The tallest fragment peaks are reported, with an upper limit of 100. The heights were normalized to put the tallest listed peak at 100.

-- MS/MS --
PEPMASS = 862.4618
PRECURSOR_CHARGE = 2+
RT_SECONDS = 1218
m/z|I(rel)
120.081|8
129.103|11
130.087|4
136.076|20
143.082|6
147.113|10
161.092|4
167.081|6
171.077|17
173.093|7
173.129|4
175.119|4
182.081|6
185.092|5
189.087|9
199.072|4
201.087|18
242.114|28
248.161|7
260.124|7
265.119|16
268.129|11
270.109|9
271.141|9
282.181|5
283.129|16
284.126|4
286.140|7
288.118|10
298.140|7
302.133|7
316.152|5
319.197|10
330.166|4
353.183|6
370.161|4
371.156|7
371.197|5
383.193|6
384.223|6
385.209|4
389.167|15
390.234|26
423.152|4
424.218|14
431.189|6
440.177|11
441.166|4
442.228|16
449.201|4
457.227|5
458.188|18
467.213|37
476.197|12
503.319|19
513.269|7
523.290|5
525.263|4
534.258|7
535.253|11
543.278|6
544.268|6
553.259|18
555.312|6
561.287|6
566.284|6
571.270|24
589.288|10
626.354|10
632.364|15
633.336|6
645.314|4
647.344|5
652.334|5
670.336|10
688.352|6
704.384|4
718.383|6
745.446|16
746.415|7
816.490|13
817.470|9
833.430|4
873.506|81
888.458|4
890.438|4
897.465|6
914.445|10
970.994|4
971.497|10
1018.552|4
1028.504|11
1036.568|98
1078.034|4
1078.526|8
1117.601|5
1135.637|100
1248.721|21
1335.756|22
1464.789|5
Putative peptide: STAESIVYGALEIAATK
Reliability: 0.50
Close rivals: STAESIVYGALELAATK 0.50
Measured neutral mass: 1722.909 Da
Peak identities (best match):
129.103 → y1-H2O
130.087 → y1-NH3
136.076 → imm. Y
143.082 → AA internal
147.113 → y1
161.092 → a2
171.077 → b2-H2O
173.093 → TA internal
189.087 → b2
201.087 → AE internal
242.114 → b3-H2O
248.161 → y2
260.124 → b3
270.109 → AES-H2O internal
284.126 → TAE-H2O internal
288.118 → AES internal
302.133 → TAE internal
319.197 → y3
330.166 → ESI internal
371.156 → b4-H2O
385.209 → EIAA internal
389.167 → b4
390.234 → y4
458.188 → b5-H2O
476.197 → b5
503.319 → y5
561.287 → a6
571.270 → b6-H2O
589.288 → b6
632.364 → y6
670.336 → b7-H2O
688.352 → b7
745.446 → y7
816.490 → y8
873.506 → y9
1018.552 → y10-H2O
1036.568 → y10
1135.637 → y11
1248.721 → y12
1335.756 → y13
1464.789 → y14

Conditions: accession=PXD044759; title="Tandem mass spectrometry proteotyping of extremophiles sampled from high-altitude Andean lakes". Conditions of this sample: organism: unclassified Chromatiaceae bacterium; strain: isolate SS13; material: cells. Peptides were produced with trypsin as the protease. The instrument used was Q Exactive HF.